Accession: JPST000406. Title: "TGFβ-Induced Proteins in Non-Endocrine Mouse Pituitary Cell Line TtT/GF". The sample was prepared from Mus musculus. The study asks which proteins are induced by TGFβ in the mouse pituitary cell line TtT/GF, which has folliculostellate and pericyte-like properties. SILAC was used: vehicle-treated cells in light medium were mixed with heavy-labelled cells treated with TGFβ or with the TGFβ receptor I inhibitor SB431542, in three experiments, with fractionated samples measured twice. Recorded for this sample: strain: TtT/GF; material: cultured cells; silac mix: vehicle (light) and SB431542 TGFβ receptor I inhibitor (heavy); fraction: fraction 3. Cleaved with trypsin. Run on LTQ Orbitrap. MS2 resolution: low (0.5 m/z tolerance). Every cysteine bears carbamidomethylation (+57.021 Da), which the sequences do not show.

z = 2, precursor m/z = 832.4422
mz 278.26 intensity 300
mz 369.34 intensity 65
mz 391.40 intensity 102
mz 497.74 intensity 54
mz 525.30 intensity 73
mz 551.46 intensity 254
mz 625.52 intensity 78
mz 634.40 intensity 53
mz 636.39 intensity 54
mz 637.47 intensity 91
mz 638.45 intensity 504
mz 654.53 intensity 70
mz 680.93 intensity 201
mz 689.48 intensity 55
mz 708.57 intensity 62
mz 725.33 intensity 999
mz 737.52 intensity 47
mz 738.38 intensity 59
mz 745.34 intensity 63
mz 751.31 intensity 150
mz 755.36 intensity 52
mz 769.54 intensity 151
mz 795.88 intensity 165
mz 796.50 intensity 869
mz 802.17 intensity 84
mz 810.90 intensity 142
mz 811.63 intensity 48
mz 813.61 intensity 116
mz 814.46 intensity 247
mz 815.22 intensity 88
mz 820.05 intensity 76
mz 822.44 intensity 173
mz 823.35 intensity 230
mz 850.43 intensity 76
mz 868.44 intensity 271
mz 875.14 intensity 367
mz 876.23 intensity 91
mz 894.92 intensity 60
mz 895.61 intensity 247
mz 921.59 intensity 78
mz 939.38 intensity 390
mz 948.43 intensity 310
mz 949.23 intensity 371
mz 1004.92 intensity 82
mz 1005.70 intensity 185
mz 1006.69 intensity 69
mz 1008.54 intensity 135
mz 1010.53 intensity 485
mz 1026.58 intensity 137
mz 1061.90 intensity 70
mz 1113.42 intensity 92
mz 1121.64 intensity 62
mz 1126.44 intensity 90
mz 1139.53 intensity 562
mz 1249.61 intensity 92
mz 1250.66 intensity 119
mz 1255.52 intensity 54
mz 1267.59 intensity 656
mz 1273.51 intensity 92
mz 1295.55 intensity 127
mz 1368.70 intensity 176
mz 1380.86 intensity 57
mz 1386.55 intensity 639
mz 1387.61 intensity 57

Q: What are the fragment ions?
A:
725.33 → y6
796.50 → y7
1267.59 → y11
1386.55 → b13
1139.53 → y10
638.45 → y5
1010.53 → y9
939.38 → b9
278.26 → y2
868.44 → b8
551.46 → y4
895.61 → y8
823.35 → parent-18^2
1368.70 → b13-18
769.54 → b7
751.31 → b7-18
1026.58 → b10
1008.54 → b10-18
1250.66 → y11-17
391.40 → y3
1273.51 → b12
1249.61 → y11-18
1113.42 → b11
637.47 → b6-17
921.59 → b9-18
625.52 → y11-18^2
850.43 → b8-18
525.30 → b5
654.53 → b6
369.34 → a4
1121.64 → y10-18
738.38 → y13-18^2
1387.61 → b13 13C
1380.86 → y12
1255.52 → b12-18
636.39 → b6-18
634.40 → y11^2

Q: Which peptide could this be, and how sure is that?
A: LGLIQEDVASSCIPR[Label:13C(6)] - 99%

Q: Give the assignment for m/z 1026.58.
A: The peak at m/z 1026.58 is b10: the first 10 residues (LGLIQEDVAS), charge 1+.